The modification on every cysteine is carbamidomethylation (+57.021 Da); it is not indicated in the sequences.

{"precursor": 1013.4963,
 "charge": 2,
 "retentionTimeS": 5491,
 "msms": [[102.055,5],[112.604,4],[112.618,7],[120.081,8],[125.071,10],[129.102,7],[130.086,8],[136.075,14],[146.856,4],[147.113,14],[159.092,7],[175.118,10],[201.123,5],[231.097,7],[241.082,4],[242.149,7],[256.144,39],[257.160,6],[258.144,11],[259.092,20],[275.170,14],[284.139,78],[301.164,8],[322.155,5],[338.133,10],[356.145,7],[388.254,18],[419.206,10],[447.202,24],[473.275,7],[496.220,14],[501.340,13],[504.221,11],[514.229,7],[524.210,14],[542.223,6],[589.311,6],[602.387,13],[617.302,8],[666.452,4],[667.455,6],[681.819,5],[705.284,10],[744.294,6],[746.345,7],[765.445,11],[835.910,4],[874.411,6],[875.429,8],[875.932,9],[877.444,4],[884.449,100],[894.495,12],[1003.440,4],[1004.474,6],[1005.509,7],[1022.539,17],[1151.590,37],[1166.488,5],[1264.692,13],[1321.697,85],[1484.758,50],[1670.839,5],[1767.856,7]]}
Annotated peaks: 102.055 a1; 129.102 y1-H2O; 130.086 y1-NH3; 136.075 imm. Y; 147.113 y1; 159.092 imm. W; 231.097 a2; 241.082 b2-H2O; 242.149 int. LQ; 256.144 int. PW-CO; 257.160 y2-H2O; 258.144 y2-NH3; 259.092 b2; 275.170 y2; 284.139 int. PW; 338.133 b3-H2O; 356.145 b3; 388.254 y3; 447.202 int. PWY; 501.340 y4; 504.221 int. PWYG; 514.229 a4; 524.210 b4-H2O; 542.223 b4; 602.387 y5; 705.284 b5; 744.294 b6-H2O; 746.345 int. PWYGLE; 765.445 y6; 875.932 y14-NH3^2; 884.449 y14^2; 894.495 y7; 1004.474 precursor-H2O^2; 1022.539 y8; 1151.590 y9; 1264.692 y10; 1321.697 y11; 1484.758 y12; 1670.839 y13
Hits:
  EEPWYGLEQEYTLLQK | uncertain, 50%
  EEPWYGIEQEYTLLQK | uncertain, 50%
These differ only by I and L, which have the same mass.
Precursor neutral mass: 2024.978 Da

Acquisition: Species of origin: Marchantia polymorpha. Sample conditions: run type: fraction series; material: thallus with rhizoids; pooled conditions: Tak-1, Tak-2, Mpfer-1, Mpmri-1; extract: strong cation exchange fractionation; fraction: SCX fraction 6. Protease for the digest: trypsin. Instrument and fragmentation method: Q Exactive Plus, HCD.